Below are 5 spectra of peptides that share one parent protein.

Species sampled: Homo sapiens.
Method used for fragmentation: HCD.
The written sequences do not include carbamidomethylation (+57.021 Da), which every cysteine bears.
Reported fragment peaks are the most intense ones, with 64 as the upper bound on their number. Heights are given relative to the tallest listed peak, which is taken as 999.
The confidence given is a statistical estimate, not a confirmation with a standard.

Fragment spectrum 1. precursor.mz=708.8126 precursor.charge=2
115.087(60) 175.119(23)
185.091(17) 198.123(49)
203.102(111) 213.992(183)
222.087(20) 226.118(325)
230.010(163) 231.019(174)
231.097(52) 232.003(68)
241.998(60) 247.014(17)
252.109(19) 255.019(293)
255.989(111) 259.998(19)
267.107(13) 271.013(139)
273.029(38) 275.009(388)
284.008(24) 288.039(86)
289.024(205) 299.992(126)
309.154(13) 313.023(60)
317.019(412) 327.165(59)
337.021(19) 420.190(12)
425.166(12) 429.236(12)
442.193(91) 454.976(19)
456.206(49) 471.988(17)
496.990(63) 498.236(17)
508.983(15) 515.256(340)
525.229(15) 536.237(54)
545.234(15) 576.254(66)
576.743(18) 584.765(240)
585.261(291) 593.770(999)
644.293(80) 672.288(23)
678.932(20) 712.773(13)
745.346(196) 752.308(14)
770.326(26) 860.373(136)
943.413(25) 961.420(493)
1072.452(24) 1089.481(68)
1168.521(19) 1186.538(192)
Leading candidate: TEPQTDTEPNER (confident, 99%)
Fragment assignments: y1 at 175.119, internal PQ-CO at 198.123, a2 at 203.102, internal PQ at 226.118, b2 at 231.097, internal PQT-H2O at 309.154, internal PQT at 327.165, internal PQTD at 442.193, b4 at 456.206, y4-NH3 at 498.236, y4 at 515.256, y9-H2O(2+) at 536.237, y10-H2O(2+) at 584.765, y10-NH3(2+) at 585.261, y10(2+) at 593.770, y5 at 644.293, b6 at 672.288, y6 at 745.346, y7 at 860.373, y8-H2O at 943.413, y8 at 961.420, y9-NH3 at 1072.452, y9 at 1089.481, y10-H2O at 1168.521, y10 at 1186.538

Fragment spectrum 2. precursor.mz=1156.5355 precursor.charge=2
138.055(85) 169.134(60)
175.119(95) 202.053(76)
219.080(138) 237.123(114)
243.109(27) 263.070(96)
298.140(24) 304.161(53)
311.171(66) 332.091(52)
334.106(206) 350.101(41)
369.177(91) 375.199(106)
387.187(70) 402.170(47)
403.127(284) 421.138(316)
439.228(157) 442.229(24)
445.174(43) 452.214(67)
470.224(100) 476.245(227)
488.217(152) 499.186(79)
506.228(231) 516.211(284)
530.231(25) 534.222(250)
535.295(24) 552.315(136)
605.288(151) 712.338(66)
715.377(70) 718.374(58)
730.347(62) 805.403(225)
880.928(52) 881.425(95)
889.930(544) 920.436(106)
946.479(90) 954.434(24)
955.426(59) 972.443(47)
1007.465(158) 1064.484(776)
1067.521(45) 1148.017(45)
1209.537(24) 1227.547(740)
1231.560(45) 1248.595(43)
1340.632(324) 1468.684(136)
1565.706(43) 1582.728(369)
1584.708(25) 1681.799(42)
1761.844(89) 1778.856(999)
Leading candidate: AM(ox)DSLPVNQLYGSDSLETAER (confident, 99%)
Fragment assignments: y1 at 175.119, b2 at 219.080, internal NQ at 243.109, internal M(ox)D at 263.070, y2 at 304.161, internal PVN at 311.171, internal M(ox)DS-H2O at 332.091, b3 at 334.106, internal M(ox)DS at 350.101, y3 at 375.199, b4-H2O at 403.127, b4 at 421.138, internal PVNQ at 439.228, b5-CH4SO at 470.224, y4 at 476.245, a5 at 506.228, b5-H2O at 516.211, b5 at 534.222, internal PVNQL at 552.315, y5 at 605.288, b7-H2O at 712.338, internal PVNQLY at 715.377, y6 at 718.374, b7 at 730.347, y7 at 805.403, y16-H2O(2+) at 880.928, y16-NH3(2+) at 881.425, y16(2+) at 889.930, y8 at 920.436, y17(2+) at 946.479, b9-H2O at 954.434, b9-NH3 at 955.426, b9 at 972.443, y9 at 1007.465, y10 at 1064.484, b10-H2O at 1067.521, prec-NH3(2+) at 1148.017, y11-H2O at 1209.537, y11 at 1227.547, b11-NH3 at 1231.560, b11 at 1248.595, y12 at 1340.632, y13 at 1468.684, y14-NH3 at 1565.706, y14 at 1582.728, y15 at 1681.799, y16 at 1778.856

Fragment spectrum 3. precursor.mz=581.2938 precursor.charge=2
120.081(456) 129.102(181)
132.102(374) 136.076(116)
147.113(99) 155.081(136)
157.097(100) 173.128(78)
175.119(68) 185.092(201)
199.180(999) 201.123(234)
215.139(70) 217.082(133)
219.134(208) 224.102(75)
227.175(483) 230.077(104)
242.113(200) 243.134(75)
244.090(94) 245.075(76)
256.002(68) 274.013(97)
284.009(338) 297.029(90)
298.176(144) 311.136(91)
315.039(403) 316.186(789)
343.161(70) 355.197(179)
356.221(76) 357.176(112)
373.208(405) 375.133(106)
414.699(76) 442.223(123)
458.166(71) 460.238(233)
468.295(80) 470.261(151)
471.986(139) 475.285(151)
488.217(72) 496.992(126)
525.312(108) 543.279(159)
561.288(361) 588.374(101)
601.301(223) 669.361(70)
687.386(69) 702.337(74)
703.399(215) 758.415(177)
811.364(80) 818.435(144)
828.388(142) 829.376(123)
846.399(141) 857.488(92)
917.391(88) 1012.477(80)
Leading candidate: LIENMTSGPSL (confident, 99%)
Fragment assignments: y1 at 132.102, internal GP at 155.081, internal PS-CO at 157.097, internal PS at 185.092, a2 at 199.180, y2-H2O at 201.123, internal IE-CO at 215.139, y2 at 219.134, internal SGP-H2O at 224.102, b2 at 227.175, internal SGP at 242.113, internal IE at 243.134, y3-H2O at 298.176, y3 at 316.186, internal TSGP at 343.161, y4-H2O at 355.197, b3 at 356.221, internal IEN at 357.176, y4 at 373.208, internal ENM at 375.133, y5 at 460.238, b4 at 470.261, internal IENM at 488.217, y6-H2O at 543.279, y6 at 561.288, b5 at 601.301, b8-H2O at 828.388, b8-NH3 at 829.376, b8 at 846.399, b10-H2O at 1012.477

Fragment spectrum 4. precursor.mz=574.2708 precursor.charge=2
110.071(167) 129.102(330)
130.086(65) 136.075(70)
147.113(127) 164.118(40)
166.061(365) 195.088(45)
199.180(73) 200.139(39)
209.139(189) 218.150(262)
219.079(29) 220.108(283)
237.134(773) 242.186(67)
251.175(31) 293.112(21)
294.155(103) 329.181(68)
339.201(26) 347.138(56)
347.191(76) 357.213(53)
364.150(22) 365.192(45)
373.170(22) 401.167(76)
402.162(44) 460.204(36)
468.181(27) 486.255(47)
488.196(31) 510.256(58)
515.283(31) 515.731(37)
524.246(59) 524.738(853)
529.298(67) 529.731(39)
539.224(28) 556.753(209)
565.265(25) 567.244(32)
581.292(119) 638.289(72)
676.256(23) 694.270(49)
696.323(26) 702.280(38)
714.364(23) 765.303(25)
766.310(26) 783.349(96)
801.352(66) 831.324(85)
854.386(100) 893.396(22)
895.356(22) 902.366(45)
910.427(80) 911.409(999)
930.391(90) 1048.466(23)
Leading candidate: VHGASN(deam)AYEAK (confident, 99%)
Fragment assignments: imm. H at 110.071, y1-H2O at 129.102, y1-NH3 at 130.086, imm. Y at 136.075, y1 at 147.113, internal HG at 195.088, y2-H2O at 200.139, a2 at 209.139, y2 at 218.150, b2 at 237.134, internal YE at 293.112, b3 at 294.155, y3-H2O at 329.181, y3 at 347.191, internal AYE at 364.150, b4 at 365.192, y4 at 510.256, y10-H2O(2+) at 515.731, y10(2+) at 524.738, prec-H2O(2+) at 565.265, y5 at 581.292, b7 at 638.289, y6 at 696.323, y7 at 783.349, b8 at 801.352, y8 at 854.386, y9-H2O at 893.396, y9 at 911.409, b9 at 930.391, y10 at 1048.466

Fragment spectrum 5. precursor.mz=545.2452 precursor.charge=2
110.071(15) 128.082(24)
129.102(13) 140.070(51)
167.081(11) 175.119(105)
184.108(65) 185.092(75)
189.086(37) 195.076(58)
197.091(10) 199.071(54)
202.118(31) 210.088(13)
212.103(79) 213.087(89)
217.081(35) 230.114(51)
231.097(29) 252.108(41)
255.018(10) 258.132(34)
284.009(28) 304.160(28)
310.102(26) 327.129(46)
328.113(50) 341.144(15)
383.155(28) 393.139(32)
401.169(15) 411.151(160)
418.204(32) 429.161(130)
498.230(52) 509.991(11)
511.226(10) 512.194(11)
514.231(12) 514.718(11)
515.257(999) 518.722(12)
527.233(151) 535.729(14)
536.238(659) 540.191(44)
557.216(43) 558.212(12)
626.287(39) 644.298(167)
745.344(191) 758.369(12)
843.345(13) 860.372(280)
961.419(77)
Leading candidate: QTDTEPNER (confident, 99%)
Fragment assignments: y1 at 175.119, internal TD-CO at 189.086, internal TD-H2O at 199.071, a2 at 202.118, b2-H2O at 212.103, b2-NH3 at 213.087, internal TD at 217.081, b2 at 230.114, internal TE at 231.097, y4(2+) at 258.132, y2 at 304.160, b3-H2O at 327.129, b3-NH3 at 328.113, internal EPN at 341.144, y3 at 418.204, b4-NH3 at 429.161, y4-NH3 at 498.230, y4 at 515.257, prec-H2O(2+) at 536.238, b5-H2O at 557.216, y5-H2O at 626.287, y5 at 644.298, y6 at 745.344, y7-NH3 at 843.345, y7 at 860.372, y8 at 961.419

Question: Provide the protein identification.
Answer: Thioredoxin domain-containing protein 3 (NME8, Q8N427).

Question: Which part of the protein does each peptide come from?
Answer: TEPQTDTEPNER (240-251), QTDTEPNER (243-251), LIENMTSGPSL (374-384), AMDSLPVNQLYGSDSLETAER (422-442), VHGASNAYEAK (565-575).

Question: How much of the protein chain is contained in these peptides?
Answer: 55 of 588 amino acid residues (9%).